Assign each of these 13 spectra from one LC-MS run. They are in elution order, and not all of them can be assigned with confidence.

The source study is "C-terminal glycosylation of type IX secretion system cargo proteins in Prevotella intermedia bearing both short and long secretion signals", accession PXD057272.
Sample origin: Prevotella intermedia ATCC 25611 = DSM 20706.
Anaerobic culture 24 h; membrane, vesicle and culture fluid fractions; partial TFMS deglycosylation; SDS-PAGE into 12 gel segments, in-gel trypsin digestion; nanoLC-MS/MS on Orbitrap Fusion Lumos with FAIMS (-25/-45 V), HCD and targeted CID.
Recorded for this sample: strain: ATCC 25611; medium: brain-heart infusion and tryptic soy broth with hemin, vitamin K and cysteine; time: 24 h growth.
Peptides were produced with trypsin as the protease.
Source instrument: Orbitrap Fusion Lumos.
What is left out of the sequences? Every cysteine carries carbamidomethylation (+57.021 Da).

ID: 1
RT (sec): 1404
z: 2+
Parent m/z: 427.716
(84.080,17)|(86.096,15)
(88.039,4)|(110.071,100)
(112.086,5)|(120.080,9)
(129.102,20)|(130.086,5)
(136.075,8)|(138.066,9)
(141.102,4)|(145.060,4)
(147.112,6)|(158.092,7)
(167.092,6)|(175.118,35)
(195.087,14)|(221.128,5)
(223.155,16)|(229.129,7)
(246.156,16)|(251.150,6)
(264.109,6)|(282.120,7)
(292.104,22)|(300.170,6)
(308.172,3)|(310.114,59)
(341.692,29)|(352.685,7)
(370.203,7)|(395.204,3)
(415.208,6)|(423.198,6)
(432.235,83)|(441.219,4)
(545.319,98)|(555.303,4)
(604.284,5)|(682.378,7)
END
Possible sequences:
1. DGHIWAR - 0.99
Modified residues: none | Theoretical neutral mass: 853.4195 Da
Peak assignments: y1 (175.118); y2 (246.156); y3 (432.235); y4 (545.319); y5 (682.378); y5++ (341.692); y6++ (370.203); b3 (310.114); b4 (423.198); y1-NH3 (158.092); y2-NH3 (229.129); y3-NH3 (415.208); b3-H2O (292.104); a1 (88.039); a2 (145.060); a3 (282.120); a4 (395.204); internal GH-CO (167.092); internal GH (195.087); internal HI-CO (223.155); internal HI (251.150); internal IW (300.170); internal GHI (308.172); imm. L/I (86.096); imm. H (110.071); imm. R-NH3 (112.086)

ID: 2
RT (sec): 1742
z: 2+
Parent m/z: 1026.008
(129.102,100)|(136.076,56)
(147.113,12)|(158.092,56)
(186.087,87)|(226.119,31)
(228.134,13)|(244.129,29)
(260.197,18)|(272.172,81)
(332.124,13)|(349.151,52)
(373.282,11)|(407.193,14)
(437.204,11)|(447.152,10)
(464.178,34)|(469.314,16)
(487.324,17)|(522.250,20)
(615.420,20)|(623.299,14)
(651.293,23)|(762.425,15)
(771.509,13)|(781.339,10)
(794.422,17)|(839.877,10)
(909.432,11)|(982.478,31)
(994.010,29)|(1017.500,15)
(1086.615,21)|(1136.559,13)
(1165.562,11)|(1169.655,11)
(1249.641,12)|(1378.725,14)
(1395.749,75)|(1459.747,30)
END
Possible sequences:
1. NAYDKPEM(+15.99)GEEGVKNLLK - 0.99
Modified residues: oxidation on M8 | Theoretical neutral mass: 2050.0041 Da
Peak assignments: y1 (147.113); y2 (260.197); y3 (373.282); y4 (487.324); y5 (615.420); y7 (771.509); y10 (1086.615); y13 (1459.747); y14++ (794.422); b2 (186.087); b3 (349.151); b4 (464.178); b15++ (839.877); y1-H2O (129.102); y4-H2O (469.314); y11-CH4SO (1169.655); y13-CH4SO (1395.749); y14-CH4SO++ (762.425); b3-NH3 (332.124); b4-NH3 (447.152); a2 (158.092); precursor-CH4SO++ (994.010); precursor-NH3++ (1017.500); internal NL (228.134); internal DK (244.129); internal YDK (407.193); imm. Y (136.076)

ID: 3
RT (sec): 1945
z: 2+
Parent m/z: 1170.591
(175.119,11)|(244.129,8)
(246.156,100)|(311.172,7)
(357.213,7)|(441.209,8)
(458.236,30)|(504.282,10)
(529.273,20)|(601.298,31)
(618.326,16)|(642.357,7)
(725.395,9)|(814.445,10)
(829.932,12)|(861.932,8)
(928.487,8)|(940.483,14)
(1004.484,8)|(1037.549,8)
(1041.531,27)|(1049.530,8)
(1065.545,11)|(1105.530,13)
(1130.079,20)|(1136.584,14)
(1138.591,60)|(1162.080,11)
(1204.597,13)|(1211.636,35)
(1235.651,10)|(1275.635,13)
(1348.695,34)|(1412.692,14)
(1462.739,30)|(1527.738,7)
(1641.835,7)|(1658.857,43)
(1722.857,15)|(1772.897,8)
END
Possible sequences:
1. KDIFNPVNHAVTSQM(+15.99)IAPDAR - 0.99
Modified residues: oxidation on M15 | Theoretical neutral mass: 2339.1692 Da
Peak assignments: y1 (175.119); y2 (246.156); y4 (458.236); y5 (529.273); y6 (642.357); y9 (1004.484); y10 (1105.530); y11 (1204.597); y12 (1275.635); y13 (1412.692); y16 (1722.857); y16++ (861.932); b2 (244.129); b3 (357.213); b4 (504.282); b5 (618.326); b7 (814.445); b8 (928.487); b9 (1065.545); b10 (1136.584); b11 (1235.651); y4-NH3 (441.209); y7-CH4SO (725.395); y9-CH4SO (940.483); y10-CH4SO (1041.531); y12-CH4SO (1211.636); y13-CH4SO (1348.695); y14-CH4SO (1462.739); y16-CH4SO (1658.857); y16-CH4SO++ (829.932); y17-CH4SO (1772.897); b5-NH3 (601.298); a9 (1037.549); precursor-CH4SO++ (1138.591); precursor-NH3++ (1162.080); internal NPV (311.172)

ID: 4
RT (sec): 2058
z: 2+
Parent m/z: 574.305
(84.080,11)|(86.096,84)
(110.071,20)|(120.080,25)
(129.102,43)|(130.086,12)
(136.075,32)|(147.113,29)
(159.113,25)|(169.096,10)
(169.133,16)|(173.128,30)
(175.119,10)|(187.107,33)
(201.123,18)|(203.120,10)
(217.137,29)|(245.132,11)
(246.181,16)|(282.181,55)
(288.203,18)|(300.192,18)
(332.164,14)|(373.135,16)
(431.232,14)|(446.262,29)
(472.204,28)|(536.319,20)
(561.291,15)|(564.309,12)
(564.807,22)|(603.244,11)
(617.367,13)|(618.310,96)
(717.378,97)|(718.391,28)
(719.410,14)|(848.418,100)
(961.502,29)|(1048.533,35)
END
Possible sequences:
1. VSIMVGDAEVK - 0.99
Modified residues: none | Theoretical neutral mass: 1146.5955 Da
Peak assignments: y1 (147.113); y2 (246.181); y4 (446.262); y5 (561.291); y6 (618.310); y7 (717.378); y8 (848.418); y9 (961.502); y10 (1048.533); b2 (187.107); b3 (300.192); b4 (431.232); y1-H2O (129.102); y1-NH3 (130.086); b2-H2O (169.096); b3-H2O (282.181); a2 (159.113); internal SI-CO (173.128); internal SI (201.123); internal IM-CO (217.137); internal IM (245.132); internal SIM (332.164); internal GDAE (373.135); imm. K-NH3 (84.080); imm. L/I (86.096)

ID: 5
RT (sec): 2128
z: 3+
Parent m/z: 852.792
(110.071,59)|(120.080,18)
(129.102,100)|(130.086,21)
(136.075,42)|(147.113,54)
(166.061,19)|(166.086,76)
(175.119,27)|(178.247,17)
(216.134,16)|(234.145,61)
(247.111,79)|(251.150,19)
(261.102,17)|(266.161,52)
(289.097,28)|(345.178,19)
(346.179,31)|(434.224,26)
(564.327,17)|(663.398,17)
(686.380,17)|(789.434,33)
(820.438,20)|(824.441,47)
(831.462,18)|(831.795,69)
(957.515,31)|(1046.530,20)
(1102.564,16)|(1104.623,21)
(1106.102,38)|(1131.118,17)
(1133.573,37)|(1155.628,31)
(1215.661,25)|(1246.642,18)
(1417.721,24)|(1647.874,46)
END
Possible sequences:
1. VM(+15.99)VANIHKPGFKDWKELIAESK - 0.90
Modified residues: oxidation on M2 | Theoretical neutral mass: 2555.3570 Da
Peak assignments: y1 (147.113); y2 (234.145); y4 (434.224); y7 (789.434); y14 (1647.874); y14++ (824.441); y19++ (1106.102); y20++ (1155.628); b2 (247.111); b3 (346.179); y1-H2O (129.102); y1-NH3 (130.086); y2-H2O (216.134); y3-H2O (345.178); precursor-CH4SO+++ (831.462); internal IH (251.150); internal HK (266.161); imm. H (110.071); imm. F (120.080)

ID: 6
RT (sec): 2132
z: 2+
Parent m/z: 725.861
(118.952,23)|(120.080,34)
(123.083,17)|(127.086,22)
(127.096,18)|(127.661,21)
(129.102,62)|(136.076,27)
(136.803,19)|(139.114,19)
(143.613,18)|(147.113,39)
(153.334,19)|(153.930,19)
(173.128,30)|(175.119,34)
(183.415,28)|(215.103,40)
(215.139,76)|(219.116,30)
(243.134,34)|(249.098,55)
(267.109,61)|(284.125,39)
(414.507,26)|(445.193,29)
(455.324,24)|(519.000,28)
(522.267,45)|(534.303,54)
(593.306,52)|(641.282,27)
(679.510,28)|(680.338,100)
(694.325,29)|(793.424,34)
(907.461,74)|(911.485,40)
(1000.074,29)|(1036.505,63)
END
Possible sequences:
1. VDSIENLSAPSYR - 0.99
Modified residues: none | Theoretical neutral mass: 1449.7100 Da
Peak assignments: y1 (175.119); y4 (522.267); y5 (593.306); y6 (680.338); y7 (793.424); y8 (907.461); y9 (1036.505); b2 (215.103); b3-H2O (284.125); b6-NH3 (641.282); internal DSIE (445.193); imm. Y (136.076)

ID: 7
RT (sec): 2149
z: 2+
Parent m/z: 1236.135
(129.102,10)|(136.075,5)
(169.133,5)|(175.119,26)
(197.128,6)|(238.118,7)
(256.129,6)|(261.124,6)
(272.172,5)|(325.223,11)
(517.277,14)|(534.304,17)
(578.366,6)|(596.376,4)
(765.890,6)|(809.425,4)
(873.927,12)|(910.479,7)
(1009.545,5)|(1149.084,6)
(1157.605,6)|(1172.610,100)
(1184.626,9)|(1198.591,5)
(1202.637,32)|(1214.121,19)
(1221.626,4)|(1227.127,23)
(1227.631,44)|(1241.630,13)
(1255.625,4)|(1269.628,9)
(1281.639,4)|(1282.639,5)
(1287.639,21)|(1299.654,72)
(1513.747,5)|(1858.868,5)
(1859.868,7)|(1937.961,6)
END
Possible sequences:
1. GTPVKIESESRNYVTFEPYVR - 0.90
Modified residues: none | Theoretical neutral mass: 2470.2492 Da
Peak assignments: y1 (175.119); y4 (534.304); y10 (1287.639); y12++ (765.890); y14++ (873.927); b3 (256.129); b6 (596.376); b11 (1184.626); b17 (1937.961); b20++ (1149.084); y4-NH3 (517.277); y10-H2O (1269.628); y12-NH3 (1513.747); y15-NH3 (1858.868); b3-H2O (238.118); b6-H2O (578.366); b12-NH3 (1281.639); precursor-H2O++ (1227.127); internal PV-CO (169.133); internal PV (197.128); internal PY (261.124); internal PVK (325.223); imm. Y (136.075); precursor-H2O++ isotope (1227.631); b12-NH3 isotope (1282.639); y15-NH3 isotope (1859.868)

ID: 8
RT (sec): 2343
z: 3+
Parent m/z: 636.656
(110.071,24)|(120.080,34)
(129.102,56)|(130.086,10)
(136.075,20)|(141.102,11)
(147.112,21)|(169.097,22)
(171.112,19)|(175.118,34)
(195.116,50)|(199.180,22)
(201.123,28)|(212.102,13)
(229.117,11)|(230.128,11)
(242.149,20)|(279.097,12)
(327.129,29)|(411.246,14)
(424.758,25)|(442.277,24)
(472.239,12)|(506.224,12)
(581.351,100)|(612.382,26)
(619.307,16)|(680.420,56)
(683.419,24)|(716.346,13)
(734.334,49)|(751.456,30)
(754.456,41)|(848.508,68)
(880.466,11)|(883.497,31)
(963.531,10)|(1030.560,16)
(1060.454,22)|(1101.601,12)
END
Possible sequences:
1. DLKDFDPNDPAVGLVHR - 0.99
Modified residues: none | Theoretical neutral mass: 1906.9537 Da
Peak assignments: y1 (175.118); y3 (411.246); y5 (581.351); y6 (680.420); y7 (751.456); y8 (848.508); y8++ (424.758); y9 (963.531); b2 (229.117); b4 (472.239); b5 (619.307); b6 (734.334); b9 (1060.454); a2 (201.123); internal PA-CO (141.102); internal PA (169.097); internal PN (212.102); internal DPN (327.129); internal KDFD (506.224); imm. H (110.071); imm. F (120.080)
Probably co-isolated: VAAFEAAGIPVAR (2+, m/z 636.36): b2 (171.112); b3 (242.149); y4 (442.277); y6 (612.382); y7 (683.419); y8 (754.456); y9 (883.497); y10 (1030.560); y11 (1101.601)

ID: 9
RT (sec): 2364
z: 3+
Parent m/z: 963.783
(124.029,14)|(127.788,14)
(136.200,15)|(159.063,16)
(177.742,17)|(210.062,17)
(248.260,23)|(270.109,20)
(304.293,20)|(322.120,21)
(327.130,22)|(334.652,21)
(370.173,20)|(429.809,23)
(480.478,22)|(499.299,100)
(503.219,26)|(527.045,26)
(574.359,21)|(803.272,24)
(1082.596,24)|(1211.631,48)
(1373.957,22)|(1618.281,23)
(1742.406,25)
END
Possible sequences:
1. AGDTAQTEVAADTM(+15.99)HYEGVVAAADGPGIR - 0.60
Peak assignments: y5 (499.299); y12 (1082.596); y13 (1211.631); b4-H2O (327.130); internal DGP (270.109)

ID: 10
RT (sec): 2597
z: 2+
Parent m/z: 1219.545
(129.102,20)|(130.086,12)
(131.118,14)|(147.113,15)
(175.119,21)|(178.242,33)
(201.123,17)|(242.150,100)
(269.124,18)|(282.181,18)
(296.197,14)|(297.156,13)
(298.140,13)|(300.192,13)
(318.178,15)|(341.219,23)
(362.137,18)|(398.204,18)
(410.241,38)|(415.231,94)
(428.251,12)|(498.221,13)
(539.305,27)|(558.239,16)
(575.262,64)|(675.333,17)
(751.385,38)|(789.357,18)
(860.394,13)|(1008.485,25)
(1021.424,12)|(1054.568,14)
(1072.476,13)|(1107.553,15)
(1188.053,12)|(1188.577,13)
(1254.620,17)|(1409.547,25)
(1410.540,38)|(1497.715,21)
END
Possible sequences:
1. VDM(+15.99)AETVDGWFVSSM(+15.99)PDLNHR - 0.90
Modified residues: oxidation on M3 and oxidation on M15 | Theoretical neutral mass: 2437.0678 Da
Peak assignments: y1 (175.119); y4 (539.305); y6 (751.385); y9 (1072.476); b3 (362.137); y9-CH4SO (1008.485); y10-CH4SO (1107.553); y11-CH4SO (1254.620); y13-CH4SO (1497.715); b3-CH4SO (298.140); b5-CH4SO (498.221)
Probably co-isolated: IQVSILDCVGCGNCADVCPGNK (2+, m/z 1218.54): y1 (147.113); b2 (242.150); y3 (318.178); b3 (341.219); y4 (415.231); b4 (428.251); y5 (575.262); y7 (789.357); y8 (860.394)

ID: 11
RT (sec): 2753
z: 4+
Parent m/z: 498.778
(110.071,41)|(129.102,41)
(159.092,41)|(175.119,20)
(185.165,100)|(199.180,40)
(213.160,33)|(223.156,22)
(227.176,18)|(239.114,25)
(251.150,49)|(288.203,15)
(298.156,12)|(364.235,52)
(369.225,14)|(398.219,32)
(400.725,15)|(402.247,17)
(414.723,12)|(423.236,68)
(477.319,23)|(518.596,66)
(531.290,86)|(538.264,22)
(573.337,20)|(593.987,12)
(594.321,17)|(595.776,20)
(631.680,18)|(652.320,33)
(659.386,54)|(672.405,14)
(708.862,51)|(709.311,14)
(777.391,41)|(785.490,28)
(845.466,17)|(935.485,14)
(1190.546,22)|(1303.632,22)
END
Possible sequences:
1. VILLHLIDDDWKENLR - 0.99
Modified residues: none | Theoretical neutral mass: 1991.0840 Da
Peak assignments: y1 (175.119); y2 (288.203); y3 (402.247); y4 (531.290); y5 (659.386); y6 (845.466); y6++ (423.236); y8++ (538.264); y9 (1190.546); y9++ (595.776); y10 (1303.632); y10++ (652.320); y11++ (708.862); y12++ (777.391); y12+++ (518.596); y14+++ (593.987); y15+++ (631.680); b2 (213.160); y6-NH3++ (414.723); a2 (185.165); internal IL-CO (199.180); internal LH-CO (223.156); internal IL (227.176); internal LH (251.150); internal LLH (364.235); internal ILLH (477.319); imm. H (110.071); imm. W (159.092); y14+++ isotope (594.321)

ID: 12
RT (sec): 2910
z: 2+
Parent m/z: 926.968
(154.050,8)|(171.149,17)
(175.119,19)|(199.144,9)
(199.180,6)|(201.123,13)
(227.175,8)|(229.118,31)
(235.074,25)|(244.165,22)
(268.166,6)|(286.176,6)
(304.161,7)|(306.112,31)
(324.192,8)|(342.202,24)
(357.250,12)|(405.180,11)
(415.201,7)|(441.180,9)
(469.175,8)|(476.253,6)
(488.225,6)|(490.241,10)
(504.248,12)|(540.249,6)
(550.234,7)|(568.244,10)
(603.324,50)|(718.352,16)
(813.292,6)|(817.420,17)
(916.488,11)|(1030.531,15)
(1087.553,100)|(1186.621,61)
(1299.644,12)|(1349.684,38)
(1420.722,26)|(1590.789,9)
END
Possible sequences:
1. VVSM(+15.99)AYVGNVVDLWER - 0.99
Modified residues: oxidation on M4 | Theoretical neutral mass: 1851.9189 Da
Peak assignments: y1 (175.119); y2 (304.161); y3 (490.241); y4 (603.324); y5 (718.352); y6 (817.420); y7 (916.488); y8 (1030.531); y9 (1087.553); y10 (1186.621); y11 (1349.684); y12 (1420.722); b2 (199.144); b3 (286.176); b5 (504.248); y14-CH4SO (1590.789); b3-H2O (268.166); b4-H2O (415.201); a2 (171.149); a5 (476.253); internal DL-CO (201.123); internal DL (229.118); internal SM(+15.99) (235.074); internal SM(+15.99)A (306.112); internal VSM(+15.99)A (405.180); internal SM(+15.99)AY (469.175)

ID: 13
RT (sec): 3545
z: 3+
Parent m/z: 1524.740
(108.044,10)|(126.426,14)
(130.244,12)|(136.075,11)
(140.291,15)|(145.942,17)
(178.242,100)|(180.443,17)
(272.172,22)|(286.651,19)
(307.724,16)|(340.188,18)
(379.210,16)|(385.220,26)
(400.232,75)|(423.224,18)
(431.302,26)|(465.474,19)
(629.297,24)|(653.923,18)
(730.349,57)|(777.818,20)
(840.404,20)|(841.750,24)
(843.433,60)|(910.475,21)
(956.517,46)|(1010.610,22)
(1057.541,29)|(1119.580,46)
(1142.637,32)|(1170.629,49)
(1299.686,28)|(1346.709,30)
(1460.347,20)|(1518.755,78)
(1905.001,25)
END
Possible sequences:
1. DLRVPNSQFIQM(+15.99)TSNM(+15.99)DLQYSPIETIGDNIYLLTNDGAPR - 0.90
Modified residues: oxidation on M12 and oxidation on M16 | Theoretical neutral mass: 4571.1948 Da
Peak assignments: y2 (272.172); y4 (400.232); y6 (629.297); y7 (730.349); y8 (843.433); y9 (956.517); y10 (1119.580); y12 (1346.709); y14 (1518.755); b3 (385.220); b8 (910.475); b9 (1057.541); b10 (1170.629); a10 (1142.637); internal PIE (340.188); imm. Y (136.075)